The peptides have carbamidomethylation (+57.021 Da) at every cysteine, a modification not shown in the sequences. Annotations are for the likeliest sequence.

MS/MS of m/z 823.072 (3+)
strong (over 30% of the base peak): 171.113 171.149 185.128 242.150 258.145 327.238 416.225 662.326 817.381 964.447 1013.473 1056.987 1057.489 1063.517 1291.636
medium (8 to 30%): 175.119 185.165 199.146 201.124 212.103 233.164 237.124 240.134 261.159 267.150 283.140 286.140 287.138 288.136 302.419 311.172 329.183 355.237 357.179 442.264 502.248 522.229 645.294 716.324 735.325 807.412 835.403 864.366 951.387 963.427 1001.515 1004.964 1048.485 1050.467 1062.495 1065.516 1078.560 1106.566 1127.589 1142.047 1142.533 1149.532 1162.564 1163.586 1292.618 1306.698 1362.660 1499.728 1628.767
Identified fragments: {"y1+ +R": 175.12, "y4+ +SGP": 416.23, "y6+ +ND": 645.29, "y7+ +A": 716.32, "y8+ +T": 817.38, "y9+ +F": 964.45, "y10+ +V": 1063.52, "y12+ +EV": 1291.64, "y13+ +A": 1362.66, "y14+ +H": 1499.73, "y15+ +E": 1628.77, "y18++ +PFH[Oxidation]": 1013.47, "y19++ +S": 1056.99, "y21++ +GI": 1142.05, "b2+ +AL": 185.13, "b3+ +G": 242.15, "b4+ +I": 355.24, "b5+ +S": 442.26, "y18-NH3++": 1004.96, "y19-NH3++": 1048.49, "a4+": 327.24, "internal LG": 171.11, "internal VV-CO": 171.15, "internal VV": 199.15, "internal IS": 201.12, "internal GIS-H2O": 240.13, "internal GIS": 258.15, "internal PFH[Oxidation]EHA": 735.33, "y19++ 13C": 1057.49}
Top candidate: ALGISPFH[Oxidation]EHAEVVFTANDSGPR
Match probability: 45%
Runners-up: ALGISP[Oxidation]FHEHAEVVFTANDSGPR (25%)
Too few site-determining ions to place the modification firmly.
Neutral mass: 2466.194 Da

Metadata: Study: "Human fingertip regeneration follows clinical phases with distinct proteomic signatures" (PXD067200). Source organism: Homo sapiens. The sample: material: wound fluid; clinical group: fingertip amputation wound; treatment: silicone finger cap. Digestion enzyme: trypsin. Instrument: Q Exactive HF.